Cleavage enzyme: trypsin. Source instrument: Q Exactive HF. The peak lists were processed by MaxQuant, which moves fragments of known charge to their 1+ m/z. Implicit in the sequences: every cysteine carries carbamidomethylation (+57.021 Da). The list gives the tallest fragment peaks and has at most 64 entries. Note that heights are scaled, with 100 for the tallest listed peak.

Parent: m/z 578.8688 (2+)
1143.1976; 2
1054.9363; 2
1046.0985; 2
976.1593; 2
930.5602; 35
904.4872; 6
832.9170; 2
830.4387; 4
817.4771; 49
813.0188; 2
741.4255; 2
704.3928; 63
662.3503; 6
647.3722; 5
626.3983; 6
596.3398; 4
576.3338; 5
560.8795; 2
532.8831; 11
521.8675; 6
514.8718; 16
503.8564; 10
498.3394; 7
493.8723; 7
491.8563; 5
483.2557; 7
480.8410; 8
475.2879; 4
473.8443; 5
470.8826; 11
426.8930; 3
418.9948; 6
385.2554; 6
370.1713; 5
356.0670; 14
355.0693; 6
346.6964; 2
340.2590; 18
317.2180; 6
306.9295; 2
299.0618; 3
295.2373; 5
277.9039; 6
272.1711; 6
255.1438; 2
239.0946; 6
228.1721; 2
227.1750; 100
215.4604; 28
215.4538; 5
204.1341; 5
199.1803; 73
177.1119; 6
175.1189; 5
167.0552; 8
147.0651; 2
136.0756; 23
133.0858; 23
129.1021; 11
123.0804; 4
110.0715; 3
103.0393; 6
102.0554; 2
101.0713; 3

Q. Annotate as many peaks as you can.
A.
y1-H2O 129.1021
a2 199.1803
y2 204.1341
b2 227.1750
y3 317.2180
b3 340.2590
y5 475.2879
y6 576.3338
y7 647.3722
y8 704.3928
y9 817.4771
y10 930.5602

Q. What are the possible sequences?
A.
#1 ILIIGATGTIGK | 99%

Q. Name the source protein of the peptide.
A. Aklaviketone reductase (sll1825, P73288), residues 17 to 28.

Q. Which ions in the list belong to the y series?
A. y2, y3, y5, y6, y7, y8, y9 and y10.

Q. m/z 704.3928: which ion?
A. Identity of m/z 704.3928: y8 - the last 8 residues (GATGTIGK), charge 1+.